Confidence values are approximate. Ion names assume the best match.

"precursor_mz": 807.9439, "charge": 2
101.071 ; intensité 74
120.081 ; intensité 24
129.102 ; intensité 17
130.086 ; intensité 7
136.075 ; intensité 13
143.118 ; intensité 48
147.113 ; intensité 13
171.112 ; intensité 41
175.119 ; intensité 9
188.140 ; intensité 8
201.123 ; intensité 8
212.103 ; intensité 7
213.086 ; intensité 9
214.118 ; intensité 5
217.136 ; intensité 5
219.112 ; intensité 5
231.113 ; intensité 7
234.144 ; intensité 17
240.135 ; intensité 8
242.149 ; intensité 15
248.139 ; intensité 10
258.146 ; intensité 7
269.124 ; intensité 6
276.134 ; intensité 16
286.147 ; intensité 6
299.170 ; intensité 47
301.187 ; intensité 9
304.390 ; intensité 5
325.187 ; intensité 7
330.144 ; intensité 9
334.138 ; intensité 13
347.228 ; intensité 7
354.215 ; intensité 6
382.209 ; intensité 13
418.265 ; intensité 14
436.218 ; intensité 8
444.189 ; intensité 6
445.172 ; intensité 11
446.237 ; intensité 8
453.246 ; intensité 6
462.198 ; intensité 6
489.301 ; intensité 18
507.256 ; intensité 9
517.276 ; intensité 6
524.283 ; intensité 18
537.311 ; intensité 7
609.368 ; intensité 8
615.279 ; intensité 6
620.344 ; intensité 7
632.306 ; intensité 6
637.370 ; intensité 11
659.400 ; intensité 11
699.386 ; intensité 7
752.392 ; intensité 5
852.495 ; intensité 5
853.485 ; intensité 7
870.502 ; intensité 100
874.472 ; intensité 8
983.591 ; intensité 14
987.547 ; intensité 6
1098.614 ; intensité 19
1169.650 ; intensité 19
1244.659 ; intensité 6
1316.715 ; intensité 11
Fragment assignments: y1 at 147.113; y2 at 234.144; y3 at 347.228; y4 at 418.265; y5 at 489.301; y9 at 870.502; y10 at 983.591; y11 at 1098.614; y12 at 1169.650; y13 at 1316.715; b2 at 171.112; b3 at 299.170; b4 at 446.237; b5 at 517.276; b6 at 632.306; y1-H2O at 129.102; y1-NH3 at 130.086; y9-H2O at 852.495; b6-NH3 at 615.279; a2 at 143.118; internal-LS at 201.123; internal-PN at 212.103; internal-FA at 219.112; internal-LQ at 242.149; internal-QF-CO at 248.139; internal-PNG at 269.124; internal-QF at 276.134; internal-IPN at 325.187; internal-FAD at 334.138; internal-IPNG at 382.209; internal-PNGLA at 453.246; internal-QFAD at 462.198; internal-PNGLAA at 524.283; immonium Q at 101.071; immonium F at 120.081
Putative IDs:
* GLQFADIPNGLAALSK	0.98
Elemental formula: C73H119N19O22 | Mass error: -2.8 ppm | Matched intensity: 75% | Bond coverage: 11 of 15 | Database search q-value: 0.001 | Order not fixed by the main ion series: G1-L2, P8-L11

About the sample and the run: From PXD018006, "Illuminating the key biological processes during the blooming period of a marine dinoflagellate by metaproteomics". Material from Prorocentrum donghaiense was analysed. Recorded for this sample: material: cells (field phytoplankton); setting: coastal sea, dinoflagellate bloom area; extract: tryptic peptides, high-pH reversed-phase fraction. The protease here was trypsin. Recorded with HCD fragmentation (instrument: Q Exactive HF).